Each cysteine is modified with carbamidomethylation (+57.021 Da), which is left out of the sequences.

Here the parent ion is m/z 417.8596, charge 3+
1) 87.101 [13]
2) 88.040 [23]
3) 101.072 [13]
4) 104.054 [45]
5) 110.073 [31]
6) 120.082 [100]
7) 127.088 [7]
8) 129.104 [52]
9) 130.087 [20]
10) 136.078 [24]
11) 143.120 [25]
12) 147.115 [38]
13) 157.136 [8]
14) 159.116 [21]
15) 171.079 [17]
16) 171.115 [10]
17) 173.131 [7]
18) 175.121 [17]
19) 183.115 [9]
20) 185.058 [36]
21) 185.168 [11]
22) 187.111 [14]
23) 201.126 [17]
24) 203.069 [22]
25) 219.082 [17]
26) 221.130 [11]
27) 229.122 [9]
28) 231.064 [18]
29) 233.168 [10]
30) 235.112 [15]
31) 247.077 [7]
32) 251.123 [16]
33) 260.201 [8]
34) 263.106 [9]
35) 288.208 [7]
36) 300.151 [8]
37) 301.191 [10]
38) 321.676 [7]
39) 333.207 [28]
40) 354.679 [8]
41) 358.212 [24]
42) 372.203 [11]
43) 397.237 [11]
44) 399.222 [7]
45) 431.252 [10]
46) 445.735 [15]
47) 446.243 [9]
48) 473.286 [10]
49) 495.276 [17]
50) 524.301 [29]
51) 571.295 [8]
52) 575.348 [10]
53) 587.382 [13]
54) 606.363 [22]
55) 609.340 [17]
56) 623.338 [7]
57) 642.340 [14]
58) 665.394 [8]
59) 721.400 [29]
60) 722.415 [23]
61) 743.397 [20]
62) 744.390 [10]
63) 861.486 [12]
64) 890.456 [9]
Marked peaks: 147.115 y1, 301.191 y3, 358.212 y4, 495.276 y5, 642.340 y6, 321.676 y6(2+), 743.397 y7, 372.203 y7(2+), 890.456 y8, 445.735 y8(2+), 231.064 b2, 129.104 y1-18, 130.087 y1-17, 187.111 y2-17, 88.040 a1, 203.069 a2, 104.054 M immonium, 110.073 H immonium, 120.082 F immonium
Call: DDMFTFHGPGK
Confidence: high, 99%
Formula: C56H78N14O17S | Monoisotopic mass: 1250.5390 Da | Precursor mass error: +14.3 ppm | Cleavages seen: 8 of 10 | Organism: Homo sapiens | Precursor neutral mass: 1250.557 Da | Cleavage: one end was not made by the enzyme | Stretches of unproven order: P9-G10

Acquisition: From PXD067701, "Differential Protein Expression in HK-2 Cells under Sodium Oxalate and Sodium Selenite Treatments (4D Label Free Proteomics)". The sample was taken from Homo sapiens. Conditions of this sample: strain: HK-2; material: cells. Digestion of the proteins employed trypsin. The mass spectrometer used was Q Exactive, with HCD as the fragmentation method.